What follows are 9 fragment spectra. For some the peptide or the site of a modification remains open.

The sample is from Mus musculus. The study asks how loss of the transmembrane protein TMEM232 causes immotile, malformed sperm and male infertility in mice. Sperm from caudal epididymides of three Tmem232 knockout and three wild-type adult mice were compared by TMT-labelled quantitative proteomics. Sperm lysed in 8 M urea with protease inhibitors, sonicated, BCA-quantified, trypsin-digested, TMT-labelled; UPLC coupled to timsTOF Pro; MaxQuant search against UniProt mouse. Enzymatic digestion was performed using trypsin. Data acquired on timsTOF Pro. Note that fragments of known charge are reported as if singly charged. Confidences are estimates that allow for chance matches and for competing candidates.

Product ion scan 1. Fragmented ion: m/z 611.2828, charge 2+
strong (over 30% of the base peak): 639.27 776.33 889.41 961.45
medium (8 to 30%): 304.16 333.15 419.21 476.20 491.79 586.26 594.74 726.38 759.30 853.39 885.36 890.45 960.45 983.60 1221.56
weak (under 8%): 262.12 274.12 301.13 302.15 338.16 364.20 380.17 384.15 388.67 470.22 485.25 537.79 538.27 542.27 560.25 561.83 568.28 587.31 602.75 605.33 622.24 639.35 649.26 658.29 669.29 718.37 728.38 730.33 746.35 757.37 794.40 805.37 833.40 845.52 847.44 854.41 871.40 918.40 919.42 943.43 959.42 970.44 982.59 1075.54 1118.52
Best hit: NFALHYGDER 99%
Matched intensity: 53%
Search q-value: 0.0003
Neutral mass: 1220.551 Da
Residues whose order the peaks leave open: N1-F2, G7-D8, E9-R10
Ions assigned: 304.16 [y2], 476.20 [y4], 639.27 [y5], 776.33 [y6], 388.67 [y6^2], 889.41 [y7], 960.45 [y8], 262.12 [b2], 333.15 [b3], 746.35 [b6], 918.40 [b8], 622.24 [y5-17], 759.30 [y6-17], 871.40 [y7-18], 943.43 [y8-17], 602.75 [p-17^2], 1221.56 [p]

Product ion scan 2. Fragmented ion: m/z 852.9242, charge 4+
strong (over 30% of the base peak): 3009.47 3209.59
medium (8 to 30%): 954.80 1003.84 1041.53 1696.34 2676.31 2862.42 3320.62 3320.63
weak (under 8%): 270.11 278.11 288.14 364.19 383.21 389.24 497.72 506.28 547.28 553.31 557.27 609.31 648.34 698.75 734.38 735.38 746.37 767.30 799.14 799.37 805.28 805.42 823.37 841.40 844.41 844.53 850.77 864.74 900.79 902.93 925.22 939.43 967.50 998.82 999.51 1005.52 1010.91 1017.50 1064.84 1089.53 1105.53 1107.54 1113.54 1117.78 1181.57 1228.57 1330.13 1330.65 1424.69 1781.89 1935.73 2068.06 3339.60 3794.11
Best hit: AQSLFWQQRPLEDQPDKLDNFYHYLTR 90%
Matched intensity: 60%
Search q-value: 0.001
Neutral mass: 3407.668 Da
Residues whose order the peaks leave open: A1-Q2, Q7-Q14, P15-D16, F21-R27
Ions assigned: 999.51 [y7], 1113.54 [y8], 557.27 [y8^2], 1228.57 [y9], 735.38 [y11^2], 841.40 [y13^2], 2676.31 [y21], 2862.42 [y22], 954.80 [y22^3], 3009.47 [y23], 1003.84 [y23^3], 1041.53 [y24^3], 3209.59 [y25], 547.28 [b5], 2068.06 [b17], 1330.13 [y21-17^2], 3320.62 [y26-17], 270.11 [b3-17], 844.41 [b7-17], 734.38 [b12-17^2]

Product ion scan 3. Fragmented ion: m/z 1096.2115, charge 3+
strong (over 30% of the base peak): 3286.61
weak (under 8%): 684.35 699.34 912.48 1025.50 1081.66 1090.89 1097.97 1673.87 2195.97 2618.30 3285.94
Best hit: GGVAAEALKDPEVC(cam)TDPTQLTTHAMGVNIYK 60% or none of these 40%
Neutral mass: 3285.613 Da
Ions assigned: 1673.87 [y15], 1025.50 [y18^2], 2618.30 [y23], 912.48 [b10], 699.34 [b14^2], 3286.61 [p]

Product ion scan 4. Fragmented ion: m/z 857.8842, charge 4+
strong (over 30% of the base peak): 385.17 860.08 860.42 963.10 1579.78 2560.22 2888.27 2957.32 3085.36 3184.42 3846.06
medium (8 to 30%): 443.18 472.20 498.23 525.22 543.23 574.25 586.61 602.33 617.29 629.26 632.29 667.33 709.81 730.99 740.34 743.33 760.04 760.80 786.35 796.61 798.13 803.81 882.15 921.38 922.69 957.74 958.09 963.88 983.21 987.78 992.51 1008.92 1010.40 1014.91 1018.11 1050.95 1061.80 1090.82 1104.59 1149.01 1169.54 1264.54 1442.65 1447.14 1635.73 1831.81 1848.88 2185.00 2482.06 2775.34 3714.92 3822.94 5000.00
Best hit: GTSPEAPSTC(cam)KEGC(cam)VC(cam)EPDYVLSNDKC(cam)VLR 60% or none of these 40%
Neutral mass: 3427.508 Da
Ions assigned: 1104.59 [y9], 602.33 [y10^2], 2957.32 [y25], 1061.80 [y27^3], 796.61 [y27^4], 1635.73 [y28^2], 1090.82 [y28^3], 472.20 [b5], 543.23 [b6], 525.22 [b6-18]

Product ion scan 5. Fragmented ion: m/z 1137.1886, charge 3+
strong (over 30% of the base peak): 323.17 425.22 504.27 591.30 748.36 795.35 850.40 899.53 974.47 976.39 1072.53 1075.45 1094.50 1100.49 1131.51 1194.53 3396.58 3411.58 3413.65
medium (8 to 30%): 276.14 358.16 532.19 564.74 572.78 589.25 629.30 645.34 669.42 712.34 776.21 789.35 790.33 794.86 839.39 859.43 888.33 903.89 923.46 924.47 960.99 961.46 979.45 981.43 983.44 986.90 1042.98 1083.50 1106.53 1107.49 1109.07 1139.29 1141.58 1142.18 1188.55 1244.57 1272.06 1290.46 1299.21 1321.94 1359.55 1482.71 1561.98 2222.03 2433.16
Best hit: ETGGTEGTGDAVLGENVSEEGLLSQEC(cam)VSEVEK 90%
Matched intensity: 34%
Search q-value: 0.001
Neutral mass: 3408.544 Da
Residues whose order the peaks leave open: E1-T5, E6-G9, D10-A11, G14-N16, V17-L23, C27-V28, E30-K33
Ions assigned: 504.27 [y4], 591.30 [y5], 850.40 [y7], 979.45 [y8], 1107.49 [y9], 1194.53 [y10], 961.46 [y17^2], 2222.03 [y20], 1482.71 [y28^2], 790.33 [b9], 976.39 [b11], 1075.45 [b12], 1188.55 [b13], 589.25 [y10-17^2], 1131.51 [p-17^3], 358.16 [int(EVE)]

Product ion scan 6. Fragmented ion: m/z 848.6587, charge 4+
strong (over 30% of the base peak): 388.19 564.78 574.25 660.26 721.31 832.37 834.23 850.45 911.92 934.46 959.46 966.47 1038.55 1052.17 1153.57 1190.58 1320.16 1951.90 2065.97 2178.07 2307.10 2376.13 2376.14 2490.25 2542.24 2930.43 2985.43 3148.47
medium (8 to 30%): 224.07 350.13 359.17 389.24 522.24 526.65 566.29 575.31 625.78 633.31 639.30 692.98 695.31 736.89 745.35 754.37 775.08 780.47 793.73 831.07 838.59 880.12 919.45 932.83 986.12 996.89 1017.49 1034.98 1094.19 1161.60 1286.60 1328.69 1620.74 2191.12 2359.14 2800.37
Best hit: EIYGEYFLAELIEAQDKDHHAVVC(cam)EVEGK 90%
Matched intensity: 18%
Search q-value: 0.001
Neutral mass: 3390.606 Da
Residues whose order the peaks leave open: E1-E5, Y6-F7, L8-A9, E10-D16, K17-A21, C24-K29
Ions assigned: 721.31 [y6], 919.45 [y8], 754.37 [y13^2], 1153.57 [y20^2], 2490.25 [y22], 2800.37 [y24], 1286.60 [b22^2], 2359.14 [y21-18], 388.19 [b3-18], 574.25 [b5-18]

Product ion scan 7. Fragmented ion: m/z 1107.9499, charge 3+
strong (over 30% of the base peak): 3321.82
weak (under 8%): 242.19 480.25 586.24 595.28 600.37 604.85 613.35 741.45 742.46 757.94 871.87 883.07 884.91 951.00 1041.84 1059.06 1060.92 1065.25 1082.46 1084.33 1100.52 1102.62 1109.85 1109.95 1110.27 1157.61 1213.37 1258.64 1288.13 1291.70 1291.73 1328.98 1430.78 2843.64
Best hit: KGELSIIPQEITLLSPC(cam)LHMLPHLHFGLK 60% or none of these 40%
Neutral mass: 3320.828 Da
Ions assigned: 1065.25 [y28^3], 741.45 [b7], 604.85 [b11^2], 1291.73 [b12-18], 3321.82 [p]

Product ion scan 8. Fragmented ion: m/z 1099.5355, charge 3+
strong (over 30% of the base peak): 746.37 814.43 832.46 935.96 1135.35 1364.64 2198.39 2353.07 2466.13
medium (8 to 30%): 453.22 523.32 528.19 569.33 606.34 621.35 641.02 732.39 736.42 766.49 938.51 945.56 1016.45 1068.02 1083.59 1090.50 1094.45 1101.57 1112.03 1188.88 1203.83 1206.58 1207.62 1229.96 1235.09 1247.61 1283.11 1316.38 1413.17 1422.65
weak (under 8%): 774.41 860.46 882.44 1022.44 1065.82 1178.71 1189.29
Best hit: VQLLDYVISSFYPEIQAAHTC(cam)DTDNIQR 60% or none of these 40%
Neutral mass: 3295.585 Da
Ions assigned: 746.37 [y6], 1016.45 [y17^2], 2353.07 [y20], 2466.13 [y21], 1283.11 [y22^2], 1364.64 [y23^2], 569.33 [b5], 732.39 [b6], 1413.17 [y24-18^2], 814.43 [b7-17], 1101.57 [b10-17]

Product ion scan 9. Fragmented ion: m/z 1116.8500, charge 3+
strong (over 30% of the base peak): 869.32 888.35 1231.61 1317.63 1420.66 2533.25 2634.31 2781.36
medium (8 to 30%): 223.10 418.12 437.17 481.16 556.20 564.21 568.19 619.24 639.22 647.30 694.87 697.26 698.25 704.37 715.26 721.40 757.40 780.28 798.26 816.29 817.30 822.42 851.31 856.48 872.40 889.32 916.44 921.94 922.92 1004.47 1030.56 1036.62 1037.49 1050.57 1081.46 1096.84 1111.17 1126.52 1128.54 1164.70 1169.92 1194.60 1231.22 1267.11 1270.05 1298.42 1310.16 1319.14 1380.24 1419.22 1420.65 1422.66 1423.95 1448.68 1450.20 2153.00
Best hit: SYDSDFTAPLVFYHVWPALMENDC(cam)VIMK 90%
Matched intensity: 50%
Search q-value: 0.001
Neutral mass: 3347.528 Da
Residues whose order the peaks leave open: S1-S4, P9-L10, F12-Y13, H14-W16, P17-K28
Ions assigned: 1420.66 [y12], 921.94 [y15^2], 2153.00 [y17], 1126.52 [y18^2], 1231.61 [y20^2], 2533.25 [y21], 1267.11 [y21^2], 2634.31 [y22], 1317.63 [y22^2], 2781.36 [y23], 1448.68 [y24^2], 568.19 [b5], 715.26 [b6], 816.29 [b7], 697.26 [b6-18], 869.32 [b8-18], 1004.47 [b17-18^2], 1111.17 [p-17^3], 481.16 [int(YDSD)], 757.40 [int(PLVFYH)]